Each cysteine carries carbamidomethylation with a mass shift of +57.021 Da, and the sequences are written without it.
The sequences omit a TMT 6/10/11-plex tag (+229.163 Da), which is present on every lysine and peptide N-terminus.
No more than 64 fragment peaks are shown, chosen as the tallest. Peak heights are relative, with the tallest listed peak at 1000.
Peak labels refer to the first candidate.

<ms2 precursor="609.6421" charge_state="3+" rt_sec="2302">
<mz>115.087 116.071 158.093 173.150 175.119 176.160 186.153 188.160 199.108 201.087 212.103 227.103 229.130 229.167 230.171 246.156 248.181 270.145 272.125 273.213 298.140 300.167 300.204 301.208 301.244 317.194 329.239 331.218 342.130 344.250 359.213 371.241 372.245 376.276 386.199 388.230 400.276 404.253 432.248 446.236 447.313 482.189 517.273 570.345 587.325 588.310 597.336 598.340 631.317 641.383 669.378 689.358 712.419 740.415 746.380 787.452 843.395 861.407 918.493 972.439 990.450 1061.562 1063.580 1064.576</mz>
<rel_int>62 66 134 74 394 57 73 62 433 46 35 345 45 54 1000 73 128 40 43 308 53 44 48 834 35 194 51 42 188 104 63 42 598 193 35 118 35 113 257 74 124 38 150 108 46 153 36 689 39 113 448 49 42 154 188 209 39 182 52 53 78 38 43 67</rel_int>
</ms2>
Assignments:
- y_1+, 175.119
- y_2+, 246.156
- y_3+, 317.194
- y_4+, 446.236
- y_5+, 517.273
- y_6+, 588.310
- y_7+, 689.358
- y_8+, 746.380
- y_9+, 861.407
- y_10+, 990.450
- b_1+, 301.208
- b_2+, 372.245
- b_4+, 598.340
- b_5+, 669.378
- b_6+, 740.415
- y_1-NH3+, 158.093
- y_2-NH3+, 229.130
- y_3-NH3+, 300.167
- y_9-H2O+, 843.395
- y_10-H2O+, 972.439
- a_1+, 273.213
- a_2+, 344.250
- a_4+, 570.345
- a_5+, 641.383
- a_6+, 712.419
- internal PE-CO, 199.108
- internal EA, 201.087
- internal PE, 227.103
- internal EAA, 272.125
- internal APE, 298.140
- internal PED, 342.130
- tag ion, 230.171
Possible sequences:
1) AAPEAAPEDGTAAEAAR 0.99
Mods: only the fixed ones
Explained intensity: 76%
Cleavages seen: 15 of 16
Measured neutral mass: 1825.904 Da
Stretches of unproven order: P3-E4

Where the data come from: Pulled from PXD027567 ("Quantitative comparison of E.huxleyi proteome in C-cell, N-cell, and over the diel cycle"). Origin (species): Emiliania huxleyi. The digestion used trypsin. The measurements used Q Exactive HF as the mass spectrometer and HCD for fragmentation.